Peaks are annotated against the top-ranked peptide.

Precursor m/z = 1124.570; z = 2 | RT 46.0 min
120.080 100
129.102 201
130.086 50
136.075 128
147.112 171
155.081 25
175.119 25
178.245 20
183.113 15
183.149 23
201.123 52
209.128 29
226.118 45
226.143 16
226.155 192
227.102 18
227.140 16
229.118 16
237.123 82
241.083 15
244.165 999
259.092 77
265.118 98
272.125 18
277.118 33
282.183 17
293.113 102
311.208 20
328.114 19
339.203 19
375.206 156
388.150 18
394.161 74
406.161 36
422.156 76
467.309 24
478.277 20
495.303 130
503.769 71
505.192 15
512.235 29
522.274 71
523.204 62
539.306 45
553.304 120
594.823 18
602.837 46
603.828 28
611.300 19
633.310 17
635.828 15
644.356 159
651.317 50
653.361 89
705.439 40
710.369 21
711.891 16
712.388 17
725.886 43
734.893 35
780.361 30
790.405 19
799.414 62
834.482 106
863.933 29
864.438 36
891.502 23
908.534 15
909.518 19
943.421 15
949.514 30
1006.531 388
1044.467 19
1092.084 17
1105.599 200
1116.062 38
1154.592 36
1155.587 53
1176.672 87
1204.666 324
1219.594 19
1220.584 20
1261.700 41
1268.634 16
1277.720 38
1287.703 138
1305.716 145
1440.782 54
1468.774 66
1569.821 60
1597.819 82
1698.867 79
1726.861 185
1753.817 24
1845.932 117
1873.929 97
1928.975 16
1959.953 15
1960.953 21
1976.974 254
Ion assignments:
y1 +K	147.112
y2 +P	244.165
y3 +M	375.206
y4 +F	522.274
y5 +E	651.317
y6 +E	780.361
y7 +Y	943.421
y8 +T	1044.467
b2 +GP	155.081
b3 +A	226.118
b4 +L	339.203
b5 +R	495.303
b7 +PI	705.439
b8 +E	834.482
b9 +G	891.502
b10 +D	1006.531
b10²⁺	503.769
b11 +V	1105.599
b11²⁺	553.304
b12 +V	1204.666
b12²⁺	602.837
b13 +T	1305.716
b13²⁺	653.361
b14 +Y	1468.774
b14²⁺	734.893
b15 +E	1597.819
b15²⁺	799.414
b16 +E	1726.861
b16²⁺	863.933
b17 +F	1873.929
y1-H2O	129.102
y1-NH3	130.086
y2-H2O	226.155
y2-NH3	227.140
y5-H2O	633.310
b5-NH3	478.277
b13-H2O	1287.703
b13-H2O²⁺	644.356
b14-H2O²⁺	725.886
b15-H2O²⁺	790.405
a4	311.208
a5	467.309
a12	1176.672
a13	1277.720
a14	1440.782
a15	1569.821
a16	1698.867
a17	1845.932
precursor-NH3²⁺	1116.062
internal VT-H2O	183.113
internal VT	201.123
internal TY-CO	237.123
internal EE-H2O	241.083
internal EE	259.092
internal TY	265.118
internal GDV	272.125
internal EF	277.118
internal PAL	282.183
internal YE	293.113
internal EEF-H2O	388.150
internal TYE	394.161
internal EEF	406.161
internal YEE	422.156
internal PIEGD	512.235
internal TYEE	523.204
internal PIEGDV	611.300
F immonium	120.080
Y immonium	136.075
b16²⁺ M+1	864.438
Likeliest peptide: GPALRPIEGDVVTYEEFMPK 99%
Modifications: none
Calculated monoisotopic mass: 2247.1246 Da
Matched intensity: 87%
Bond coverage: 17 of 19
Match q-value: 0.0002
Observed mass: 2247.125 Da
Peptide ends: one end was not made by the enzyme

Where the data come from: The sample was taken from Prevotella intermedia ATCC 25611 = DSM 20706. For digestion, trypsin was used. Spectrometer: Orbitrap Fusion Lumos.